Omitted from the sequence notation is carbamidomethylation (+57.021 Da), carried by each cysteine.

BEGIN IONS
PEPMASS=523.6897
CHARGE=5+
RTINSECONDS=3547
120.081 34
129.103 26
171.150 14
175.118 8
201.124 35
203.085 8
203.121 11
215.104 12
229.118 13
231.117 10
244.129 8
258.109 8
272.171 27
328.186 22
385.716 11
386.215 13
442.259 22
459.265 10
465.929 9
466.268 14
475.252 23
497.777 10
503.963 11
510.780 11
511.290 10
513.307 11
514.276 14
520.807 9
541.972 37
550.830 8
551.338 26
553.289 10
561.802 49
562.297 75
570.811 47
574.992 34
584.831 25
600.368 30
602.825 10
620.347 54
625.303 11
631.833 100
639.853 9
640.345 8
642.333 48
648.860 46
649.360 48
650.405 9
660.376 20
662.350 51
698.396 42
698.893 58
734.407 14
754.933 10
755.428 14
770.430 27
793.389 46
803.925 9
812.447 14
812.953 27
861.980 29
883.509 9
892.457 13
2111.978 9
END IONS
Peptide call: RDKSFLAMVVDIVQELKQQNPR
Est. probability: 0.99
PTMs: none
Formula: C114H192N34O34S
Calculated mass: 2613.4061 Da
Share of listed intensity explained: 49%
Bond coverage: 12 of 21
Protein: Pyridoxal kinase (PDXK, O00764)
Location: 86-107
Taxon: Homo sapiens
Residues the ladder does not order: R1-M8, Q14-E15
Assigned peaks: y1 (175.118) | y2 (272.171) | y3 (386.215) | y4 (514.276) | y5 (642.333) | y6 (770.430) | y6²⁺ (385.716) | y7 (883.509) | y7²⁺ (442.259) | y9²⁺ (570.811) | y10²⁺ (620.347) | y12²⁺ (734.407) | b8²⁺ (475.252) | b11²⁺ (631.833) | y5-NH3 (625.303) | y8-H2O²⁺ (497.777) | y9-H2O²⁺ (561.802) | y9-NH3²⁺ (562.297) | internal DI-CO (201.124) | internal AM (203.085) | internal MV-CO (203.121) | internal VD (215.104) | internal DI (229.118) | internal MV (231.117) | internal DK (244.129) | internal QE (258.109) | internal VDI (328.186) | imm(F) (120.081)

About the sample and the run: The sample derives from Homo sapiens. Precursors were fragmented using HCD.